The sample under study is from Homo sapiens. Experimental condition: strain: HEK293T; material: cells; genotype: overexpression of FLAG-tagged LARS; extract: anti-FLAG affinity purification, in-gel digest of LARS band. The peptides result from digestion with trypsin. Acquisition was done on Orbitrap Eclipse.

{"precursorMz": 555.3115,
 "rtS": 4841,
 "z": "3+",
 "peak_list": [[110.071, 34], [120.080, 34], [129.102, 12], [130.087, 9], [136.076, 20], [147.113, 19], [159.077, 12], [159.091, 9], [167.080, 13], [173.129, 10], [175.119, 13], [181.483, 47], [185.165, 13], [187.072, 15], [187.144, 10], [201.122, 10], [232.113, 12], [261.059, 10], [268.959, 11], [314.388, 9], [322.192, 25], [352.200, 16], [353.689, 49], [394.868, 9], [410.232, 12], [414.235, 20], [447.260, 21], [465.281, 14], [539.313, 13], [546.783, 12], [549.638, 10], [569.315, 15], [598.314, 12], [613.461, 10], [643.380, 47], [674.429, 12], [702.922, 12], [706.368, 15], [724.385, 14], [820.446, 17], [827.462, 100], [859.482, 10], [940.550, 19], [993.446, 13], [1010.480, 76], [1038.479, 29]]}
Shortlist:
1) QMITIHLPSPVTAQK	very strong
Mods: none | Monoisotopic mass: 1662.9127 Da | Taxon: Homo sapiens | Measured neutral mass: 1662.913 Da | Peptide ends: one end was not made by the enzyme
Peak labels: 110.071 [imm(H)], 129.102 [y1-H2O+], 130.087 [y1-NH3+], 147.113 [y1+], 173.129 [int(VT-CO)], 201.122 [int(VT)], 232.113 [a2+], 322.192 [y6++], 352.200 [int(TIH)], 353.689 [b6-H2O++], 410.232 [b7-H2O++], 414.235 [y8++], 447.260 [y4+], 465.281 [int(ITIH)], 539.313 [y10++], 549.638 [prec-NH3+++], 569.315 [b5-H2O+], 643.380 [y6+], 702.922 [y13++], 706.368 [b6-H2O+], 724.385 [b6+], 820.446 [b7-NH3+], 827.462 [y8+], 940.550 [y9+]